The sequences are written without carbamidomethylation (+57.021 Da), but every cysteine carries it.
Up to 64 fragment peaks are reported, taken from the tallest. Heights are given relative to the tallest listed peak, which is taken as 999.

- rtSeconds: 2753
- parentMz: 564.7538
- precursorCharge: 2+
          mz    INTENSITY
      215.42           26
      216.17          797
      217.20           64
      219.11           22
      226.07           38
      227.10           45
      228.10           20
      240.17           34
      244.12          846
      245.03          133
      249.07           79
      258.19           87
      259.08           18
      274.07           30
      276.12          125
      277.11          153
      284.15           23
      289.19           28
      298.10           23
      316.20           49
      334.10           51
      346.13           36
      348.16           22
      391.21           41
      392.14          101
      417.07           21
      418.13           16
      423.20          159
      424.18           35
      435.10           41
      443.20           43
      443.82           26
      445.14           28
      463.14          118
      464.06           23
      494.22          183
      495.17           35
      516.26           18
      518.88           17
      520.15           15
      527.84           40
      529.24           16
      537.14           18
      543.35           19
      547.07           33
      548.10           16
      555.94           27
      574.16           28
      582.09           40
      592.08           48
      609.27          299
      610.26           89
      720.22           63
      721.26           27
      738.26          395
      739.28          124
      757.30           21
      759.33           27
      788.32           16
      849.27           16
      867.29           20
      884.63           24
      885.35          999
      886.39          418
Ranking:
* GWFEDAFEK	99%
PTMs: none
Formula: C54H69N11O16
Mass error: +0.6 ppm
Intensity explained: 74%
Protein match: Putative aliphatic sulfonates-binding protein (ssuA, P40400)
Protein positions: 51-59
Residues the ladder does not order: G1-W2, E8-K9
Peak labels: 885.35 y7, 244.12 b2, 216.17 a2, 886.39 y7 iso1, 738.26 y6, 609.27 y5, 494.22 y4, 423.20 y3, 276.12 y2, 739.28 y6 iso1, 610.26 y5 iso1, 258.19 y2-H2O, 720.22 y6-H2O, 443.20 y7²⁺, 391.21 b3, 226.07 b2-H2O, 495.17 y4 iso1, 424.18 y3 iso1, 520.15 b4

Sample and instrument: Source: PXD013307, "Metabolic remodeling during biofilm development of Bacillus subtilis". The sample was prepared from Bacillus subtilis subsp. subtilis NCIB 3610 = ATCC 6051 = DSM 10. Sample conditions: strain: NCIB 3610; material: pellicle biofilm cells; time: 32 h. Protein cleavage by trypsin. The experiment used HCD for fragmentation. Fragment m/z values are accurate only to about 0.5.